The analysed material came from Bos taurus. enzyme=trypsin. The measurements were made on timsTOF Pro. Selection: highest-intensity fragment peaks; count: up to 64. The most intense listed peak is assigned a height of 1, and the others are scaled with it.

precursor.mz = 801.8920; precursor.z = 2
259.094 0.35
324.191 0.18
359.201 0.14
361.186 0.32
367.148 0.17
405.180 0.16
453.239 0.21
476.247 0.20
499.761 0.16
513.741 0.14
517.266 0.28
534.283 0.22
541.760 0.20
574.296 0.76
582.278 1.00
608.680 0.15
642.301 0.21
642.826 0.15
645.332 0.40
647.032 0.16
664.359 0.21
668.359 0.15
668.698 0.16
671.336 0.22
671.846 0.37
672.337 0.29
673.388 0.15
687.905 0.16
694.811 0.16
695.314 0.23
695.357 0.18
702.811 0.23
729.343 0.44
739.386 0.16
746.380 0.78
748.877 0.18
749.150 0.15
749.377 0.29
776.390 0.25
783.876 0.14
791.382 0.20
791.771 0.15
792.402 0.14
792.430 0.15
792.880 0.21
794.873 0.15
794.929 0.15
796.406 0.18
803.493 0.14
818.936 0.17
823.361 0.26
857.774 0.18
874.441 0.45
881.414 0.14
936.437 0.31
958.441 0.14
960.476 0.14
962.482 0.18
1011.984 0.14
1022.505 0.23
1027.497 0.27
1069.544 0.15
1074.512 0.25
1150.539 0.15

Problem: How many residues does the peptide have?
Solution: The peptide has 15 residues.

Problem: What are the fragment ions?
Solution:
361.186 y3
517.266 y5
574.296 y6
645.332 y7
746.380 y8
874.441 y9
1150.539 y11
324.191 b3
453.239 b4
582.278 b5
729.343 b6
958.441 b8
792.880 parent-H2O++
405.180 internal-EFQ

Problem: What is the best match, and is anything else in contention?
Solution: {"[Gln->pyro-Glu]-QLVEEFQTAGGVGER": "99%"}

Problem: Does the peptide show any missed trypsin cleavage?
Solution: Missed cleavages: none.

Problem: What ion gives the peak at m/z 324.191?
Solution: m/z 324.191, ion b3, the first 3 residues (QLV), charge 1+.

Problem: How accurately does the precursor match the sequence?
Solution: The theoretical value, m/z 801.8916, yields a relative error of +0.6 ppm.

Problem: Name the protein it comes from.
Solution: Carnitine O-acetyltransferase (CRAT, Q08DN5), residues 68 to 82.